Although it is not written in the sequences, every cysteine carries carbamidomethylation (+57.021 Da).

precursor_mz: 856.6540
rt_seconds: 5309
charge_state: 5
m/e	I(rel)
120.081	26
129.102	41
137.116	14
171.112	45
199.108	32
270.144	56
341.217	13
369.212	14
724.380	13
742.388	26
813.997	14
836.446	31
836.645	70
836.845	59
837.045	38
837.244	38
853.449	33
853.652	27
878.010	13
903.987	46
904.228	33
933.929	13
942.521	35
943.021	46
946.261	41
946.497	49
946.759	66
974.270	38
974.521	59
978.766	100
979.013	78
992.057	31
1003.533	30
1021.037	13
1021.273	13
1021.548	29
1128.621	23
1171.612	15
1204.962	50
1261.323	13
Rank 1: TPAVEGLTEAEEEELRAELTKVEEEIVTLRQVLAAKER
Confidence: weak, 60%
Precursor neutral mass: 4278.234 Da
Peak identities: 836.65 (y37(5+)+i); 836.85 (y37(5+)+2i); 270.14 (b3); 943.02 (y16(2+)+i); 171.11 (a2); 837.05 (y37(5+)+3i); 942.52 (y16(2+)); 199.11 (b2); 836.45 (y37(5+)); 992.06 (y17(2+)); 369.21 (b4); 341.22 (a4); 878.01 (y15(2+)); 1261.32 (y33(3+))

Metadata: Biological source: Homo sapiens. Recorded for this sample: material: cell lysate; method: SILAC, Q Exactive; silac pair: MCF-10A vs MCF-7. Enzyme: trypsin. Fragmentation mode: HCD.